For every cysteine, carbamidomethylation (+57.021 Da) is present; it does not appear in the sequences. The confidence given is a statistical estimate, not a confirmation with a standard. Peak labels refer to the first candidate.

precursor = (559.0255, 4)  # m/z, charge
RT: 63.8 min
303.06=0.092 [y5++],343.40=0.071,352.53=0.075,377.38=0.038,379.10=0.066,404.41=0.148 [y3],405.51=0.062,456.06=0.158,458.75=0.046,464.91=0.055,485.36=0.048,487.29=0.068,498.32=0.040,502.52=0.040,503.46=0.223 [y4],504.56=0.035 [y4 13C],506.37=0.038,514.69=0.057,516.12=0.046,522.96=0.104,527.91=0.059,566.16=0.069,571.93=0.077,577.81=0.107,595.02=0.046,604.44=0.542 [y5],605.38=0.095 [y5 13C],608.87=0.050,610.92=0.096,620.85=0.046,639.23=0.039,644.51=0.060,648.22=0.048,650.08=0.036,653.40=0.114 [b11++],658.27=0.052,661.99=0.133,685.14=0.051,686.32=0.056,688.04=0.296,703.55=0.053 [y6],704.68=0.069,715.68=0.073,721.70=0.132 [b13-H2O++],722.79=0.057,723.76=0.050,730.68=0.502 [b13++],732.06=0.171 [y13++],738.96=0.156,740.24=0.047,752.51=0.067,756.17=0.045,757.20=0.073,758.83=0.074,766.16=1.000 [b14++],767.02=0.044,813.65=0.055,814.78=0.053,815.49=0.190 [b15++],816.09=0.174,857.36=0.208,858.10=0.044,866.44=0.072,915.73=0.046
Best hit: ATLVCLISDFYPGAVTVAWK plus a sodium ion in place of a proton (+21.982 Da), site not determined, probability 0.40

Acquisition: The origin of the sample is Homo sapiens. Sample details: material: cerebrospinal fluid; clinical group: pneumococcal meningitis; time: hospital admission, before antibiotics. Digestion enzyme: trypsin. These are CID spectra acquired on LTQ Orbitrap. Fragment tolerance: 0.5 m/z.